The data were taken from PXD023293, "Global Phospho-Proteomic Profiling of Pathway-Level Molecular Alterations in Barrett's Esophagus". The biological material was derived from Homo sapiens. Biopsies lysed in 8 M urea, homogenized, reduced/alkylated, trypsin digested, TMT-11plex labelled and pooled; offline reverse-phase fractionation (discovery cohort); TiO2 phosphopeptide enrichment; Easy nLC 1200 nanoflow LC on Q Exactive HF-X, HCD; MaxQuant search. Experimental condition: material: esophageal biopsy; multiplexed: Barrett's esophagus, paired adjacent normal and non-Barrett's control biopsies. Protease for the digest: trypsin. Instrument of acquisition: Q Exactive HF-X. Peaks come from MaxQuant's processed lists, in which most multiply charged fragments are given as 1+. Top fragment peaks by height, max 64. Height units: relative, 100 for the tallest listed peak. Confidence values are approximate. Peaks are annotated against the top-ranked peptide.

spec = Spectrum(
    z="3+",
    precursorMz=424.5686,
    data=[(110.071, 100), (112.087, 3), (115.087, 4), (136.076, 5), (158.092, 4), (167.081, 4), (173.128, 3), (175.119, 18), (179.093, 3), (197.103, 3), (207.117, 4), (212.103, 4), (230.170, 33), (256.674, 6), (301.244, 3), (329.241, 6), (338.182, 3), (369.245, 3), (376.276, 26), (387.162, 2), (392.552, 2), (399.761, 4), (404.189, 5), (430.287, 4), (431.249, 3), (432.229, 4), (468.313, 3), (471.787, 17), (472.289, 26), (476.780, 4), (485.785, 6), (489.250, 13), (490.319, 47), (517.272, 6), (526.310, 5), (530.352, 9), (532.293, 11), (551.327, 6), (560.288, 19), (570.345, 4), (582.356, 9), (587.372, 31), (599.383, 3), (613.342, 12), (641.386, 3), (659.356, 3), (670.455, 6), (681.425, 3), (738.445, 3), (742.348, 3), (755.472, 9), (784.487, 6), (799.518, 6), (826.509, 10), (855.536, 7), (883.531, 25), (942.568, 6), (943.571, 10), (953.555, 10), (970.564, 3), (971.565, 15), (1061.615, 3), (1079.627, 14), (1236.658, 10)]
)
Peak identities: 110.071 (Imm-H), 112.087 (Imm-R-NH3), 158.092 (y1-NH3+), 175.119 (y1+), 207.117 (y3++), 230.170 (whole tag), 338.182 (int SLH), 432.229 (b2+), 489.250 (b3+), 526.310 (y4+), 532.293 (a4+), 560.288 (b4+), 613.342 (y5+), 659.356 (b5+)
Candidate: (tmt)-SDGAVSLHTR (prob. 99%)
Modifications: a TMT 6/10/11-plex tag on the N-terminus
Precursor error: +0.6 ppm
Protein match: Exosome complex component RRP4 (EXOSC2, Q13868)
Location: 150-159
Species: Homo sapiens
Precursor neutral mass: 1270.684 Da
Specificity: one end was not made by the enzyme